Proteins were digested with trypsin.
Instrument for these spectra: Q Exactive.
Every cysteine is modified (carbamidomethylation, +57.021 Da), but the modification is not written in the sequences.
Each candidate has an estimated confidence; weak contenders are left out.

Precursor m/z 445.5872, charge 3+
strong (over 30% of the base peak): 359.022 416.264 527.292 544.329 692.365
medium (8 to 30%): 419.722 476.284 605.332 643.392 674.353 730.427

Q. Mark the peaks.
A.
y(3) +QLR: 416.264
y(4) +Q: 544.329
y(5) +V: 643.392
y(6) +S: 730.427
b(4): 476.284
b(5) +E: 605.332
b(6) +S: 692.365
y(4)-NH3: 527.292
b(6)-H2O: 674.353

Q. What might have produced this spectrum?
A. KALYESVQQLR (confidence 0.99)

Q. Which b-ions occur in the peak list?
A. b4, b5 and b6.

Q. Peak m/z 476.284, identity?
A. mz=476.284; ion=b(4); description=the first 4 residues (KALY), charge 1+

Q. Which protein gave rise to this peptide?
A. ATP phosphoribosyltransferase 2, chloroplastic (HISN1B, Q8GSJ1), residues 371 to 381; it is shared, with other genes numbering 3.